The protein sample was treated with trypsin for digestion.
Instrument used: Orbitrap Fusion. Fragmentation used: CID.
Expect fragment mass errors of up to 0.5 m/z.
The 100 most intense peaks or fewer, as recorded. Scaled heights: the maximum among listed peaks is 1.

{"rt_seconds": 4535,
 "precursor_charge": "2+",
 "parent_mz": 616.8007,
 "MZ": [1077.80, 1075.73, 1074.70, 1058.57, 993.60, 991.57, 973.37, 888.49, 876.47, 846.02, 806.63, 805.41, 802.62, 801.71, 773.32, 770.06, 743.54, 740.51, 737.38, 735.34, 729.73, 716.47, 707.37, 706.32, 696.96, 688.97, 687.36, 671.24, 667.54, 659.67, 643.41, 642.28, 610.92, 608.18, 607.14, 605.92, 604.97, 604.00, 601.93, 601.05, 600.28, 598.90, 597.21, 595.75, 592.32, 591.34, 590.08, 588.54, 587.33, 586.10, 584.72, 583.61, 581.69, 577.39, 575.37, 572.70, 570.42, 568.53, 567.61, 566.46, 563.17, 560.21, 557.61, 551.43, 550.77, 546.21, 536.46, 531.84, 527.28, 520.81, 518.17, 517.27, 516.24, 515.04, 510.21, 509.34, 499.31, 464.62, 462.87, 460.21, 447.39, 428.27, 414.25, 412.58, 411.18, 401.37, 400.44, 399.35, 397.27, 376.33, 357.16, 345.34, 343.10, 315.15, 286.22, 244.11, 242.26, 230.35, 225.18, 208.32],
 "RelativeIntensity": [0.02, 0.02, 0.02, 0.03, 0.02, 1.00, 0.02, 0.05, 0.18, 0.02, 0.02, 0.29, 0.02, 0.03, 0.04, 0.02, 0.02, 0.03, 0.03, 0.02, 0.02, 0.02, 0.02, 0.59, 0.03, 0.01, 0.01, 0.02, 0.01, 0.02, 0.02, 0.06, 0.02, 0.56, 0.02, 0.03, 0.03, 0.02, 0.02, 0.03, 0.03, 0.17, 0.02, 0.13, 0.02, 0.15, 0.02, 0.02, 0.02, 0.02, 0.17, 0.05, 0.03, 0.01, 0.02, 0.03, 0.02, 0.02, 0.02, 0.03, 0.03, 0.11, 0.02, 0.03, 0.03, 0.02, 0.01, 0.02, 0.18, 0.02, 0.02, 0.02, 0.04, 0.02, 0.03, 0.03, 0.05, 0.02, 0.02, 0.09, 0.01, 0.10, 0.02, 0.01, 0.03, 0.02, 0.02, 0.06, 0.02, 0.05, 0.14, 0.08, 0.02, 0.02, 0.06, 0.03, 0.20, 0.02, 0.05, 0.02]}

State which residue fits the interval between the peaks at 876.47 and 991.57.
Delta = 115.10; match: aspartate (D) (residue mass 115.03).

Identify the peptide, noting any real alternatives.
LQDAVDMDGLR, 99%

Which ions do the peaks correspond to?
ion	m/z
y9+	991.57
y6+	706.32
parent-H2O++	608.18
y7+	805.41
b2+	242.26
y8+	876.47
b5+	527.28
y5+	591.34
b3+	357.16
y10++	560.21
b4+	428.27
y4+	460.21
y3+	345.34
b6+	642.28
b2-NH3+	225.18
b8+	888.49
b7+	773.32
b4-NH3+	411.18
b5-H2O+	509.34
b10+	1058.57
y6+ iso1	707.37
b6+ iso1	643.41
y5+ iso1	592.32

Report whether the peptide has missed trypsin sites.
No.

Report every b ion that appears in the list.
b2, b3, b4, b5, b6, b7, b8 and b10.